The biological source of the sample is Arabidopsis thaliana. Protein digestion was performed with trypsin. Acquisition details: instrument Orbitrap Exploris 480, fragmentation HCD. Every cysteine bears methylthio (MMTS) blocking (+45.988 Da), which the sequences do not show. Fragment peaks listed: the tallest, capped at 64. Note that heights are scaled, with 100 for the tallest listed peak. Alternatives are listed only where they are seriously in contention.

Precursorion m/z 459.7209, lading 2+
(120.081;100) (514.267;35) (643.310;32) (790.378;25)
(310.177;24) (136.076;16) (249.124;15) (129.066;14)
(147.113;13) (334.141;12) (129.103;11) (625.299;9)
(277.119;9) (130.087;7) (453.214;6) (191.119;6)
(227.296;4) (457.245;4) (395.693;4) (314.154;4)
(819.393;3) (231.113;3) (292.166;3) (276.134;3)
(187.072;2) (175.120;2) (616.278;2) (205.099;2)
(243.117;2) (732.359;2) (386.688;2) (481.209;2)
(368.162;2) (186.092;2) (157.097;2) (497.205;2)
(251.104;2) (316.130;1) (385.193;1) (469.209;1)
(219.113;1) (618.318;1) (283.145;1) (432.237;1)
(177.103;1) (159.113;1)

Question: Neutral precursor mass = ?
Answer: 917.427 Da; that is (m/z − 1.00728) times 2.

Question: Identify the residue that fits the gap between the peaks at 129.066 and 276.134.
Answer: With a residue mass of 147.068, phenylalanine (F) matches the gap of 147.068.

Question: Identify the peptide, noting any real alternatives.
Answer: GAFEGFYK 99%

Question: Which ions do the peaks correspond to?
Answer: 120.081 imm. F, 514.267 y(4), 643.310 y(5), 790.378 y(6), 310.177 y(2), 136.076 imm. Y, 249.124 y(4)-17^2+, 129.066 b(2), 147.113 y(1), 334.141 internal FEG, 129.103 y(1)-18, 625.299 y(5)-18, 277.119 internal FE, 130.087 y(1)-17, 191.119 internal AF-28, 457.245 y(3), 395.693 y(6)^2+, 292.166 y(2)-18, 276.134 b(3), 187.072 internal EG, 205.099 internal GF, 386.688 y(6)-18^2+, 481.209 internal FEGF, 368.162 internal GFY, 497.205 internal EGFY, 316.130 internal FEG-18, 219.113 internal AF, 177.103 internal GF-28